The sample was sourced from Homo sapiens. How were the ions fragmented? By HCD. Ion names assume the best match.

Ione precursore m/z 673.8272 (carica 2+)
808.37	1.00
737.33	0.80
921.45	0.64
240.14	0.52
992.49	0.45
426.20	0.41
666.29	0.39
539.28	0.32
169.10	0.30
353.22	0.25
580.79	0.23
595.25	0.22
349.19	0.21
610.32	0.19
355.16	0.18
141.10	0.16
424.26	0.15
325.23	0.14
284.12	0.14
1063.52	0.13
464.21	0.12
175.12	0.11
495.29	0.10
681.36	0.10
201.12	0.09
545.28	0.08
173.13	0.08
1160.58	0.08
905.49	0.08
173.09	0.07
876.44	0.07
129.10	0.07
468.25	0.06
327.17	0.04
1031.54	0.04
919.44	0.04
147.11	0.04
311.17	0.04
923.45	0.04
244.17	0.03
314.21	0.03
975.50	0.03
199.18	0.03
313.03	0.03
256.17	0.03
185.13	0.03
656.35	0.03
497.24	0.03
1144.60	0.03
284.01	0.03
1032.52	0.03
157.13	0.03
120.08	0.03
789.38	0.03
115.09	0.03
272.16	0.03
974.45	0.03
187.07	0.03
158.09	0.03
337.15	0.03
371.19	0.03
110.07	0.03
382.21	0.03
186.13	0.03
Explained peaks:
  175.12 y1 +R
  349.19 y3 +SS
  464.21 y4 +D
  595.25 y5 +M
  666.29 y6 +A
  737.33 y7 +A
  808.37 y8 +A
  921.45 y9 +L
  992.49 y10 +A
  1063.52 y11 +A
  1160.58 y12 +P
  580.79 y12^2
  187.07 b2 +AD
  284.12 b3 +P
  355.16 b4 +A
  426.20 b5 +A
  539.28 b6 +L
  610.32 b7 +A
  681.36 b8 +A
  158.09 y1-NH3
  337.15 b4-H2O
  327.17 a4
  141.10 internal PA-CO
  157.13 internal AL-CO
  169.10 internal PA
  185.13 internal AL
  240.14 internal PAA
  256.17 internal AAL
  353.22 internal PAAL
  424.26 internal PAALA
  495.29 internal PAALAA
Putative peptide: ADPAALAAAMDSSR
Certainty: secure
Modified residues: none | Calculated mass: 1345.6296 Da | Mass error: +7.6 ppm | Share of listed intensity explained: 83% | Cleavages seen: 11 of 13 | Species: Homo sapiens | Precursor neutral mass: 1345.640 Da